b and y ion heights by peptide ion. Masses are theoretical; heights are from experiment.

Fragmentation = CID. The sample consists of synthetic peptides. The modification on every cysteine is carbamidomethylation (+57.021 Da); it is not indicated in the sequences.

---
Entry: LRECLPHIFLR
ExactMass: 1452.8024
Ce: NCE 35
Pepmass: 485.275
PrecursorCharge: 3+
mz: [144.605, 175.119, 200.121, 218.139, 270.192, 280.136, 288.203, 336.679, 343.211, 385.205, 391.737, 399.235, 435.271, 448.279, 453.734, 510.276, 528.295, 548.355, 559.266, 583.811, 592.816, 640.353, 670.866, 672.350, 685.414, 769.403, 782.467, 895.551, 906.461, 1019.545, 1055.582]
RelativeIntensity: [1, 8, 1, 1, 4, 3, 5, 7, 14, 19, 35, 9, 67, 10, 90, 17, 7, 100, 19, 14, 6, 7, 10, 61, 34, 6, 21, 1, 5, 1, 1]
label: ["y2++", "y1", "b3++", "y3++", "b2", "b4++", "y2", "b5++", "y5++", "b6++", "y6++", "b3", "y3", "y7++", "b7++", "b8++", "y8++", "y4", "b4", "b9++", "y9++", "b10++", "y10++", "b5", "y5", "b6", "y6", "y7", "b7", "b8", "y8"]

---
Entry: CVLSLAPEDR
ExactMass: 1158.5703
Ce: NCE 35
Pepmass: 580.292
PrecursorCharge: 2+
mz: [175.119, 260.106, 290.146, 294.143, 373.190, 419.188, 450.743, 460.222, 500.277, 516.241, 573.307, 587.278, 644.344, 700.362, 741.396, 787.394, 870.439, 900.479, 985.466, 999.547]
RelativeIntensity: [3, 27, 6, 1, 27, 2, 2, 15, 1, 100, 10, 63, 39, 26, 1, 51, 1, 65, 2, 1]
label: ["y1", "b2", "y2", "y5++", "b3", "y3", "y8++", "b4", "y9++", "y4", "b5", "y5", "b6", "y6", "b7", "y7", "b8", "y8", "b9", "y9"]

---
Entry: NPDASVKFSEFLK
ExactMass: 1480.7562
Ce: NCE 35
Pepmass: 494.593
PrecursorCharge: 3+
mz: [147.113, 204.136, 212.103, 260.197, 268.658, 312.174, 327.130, 356.685, 385.708, 398.167, 407.265, 430.219, 449.755, 473.735, 485.199, 499.289, 536.308, 538.256, 542.805, 578.324, 584.267, 611.791, 623.340, 635.838, 668.333, 684.364, 712.362, 770.408, 898.503]
RelativeIntensity: [5, 1, 7, 4, 1, 8, 6, 6, 33, 7, 14, 11, 44, 19, 37, 41, 14, 4, 27, 65, 4, 6, 29, 99, 6, 100, 3, 34, 1]
label: ["y1", "y3++", "b2", "y2", "y4++", "y5++", "b3", "b7++", "y6++", "b4", "y3", "b8++", "y7++", "b9++", "b5", "y8++", "y4", "b10++", "y9++", "y10++", "b6", "b11++", "y5", "y11++", "b12++", "y12++", "b7", "y6", "y7"]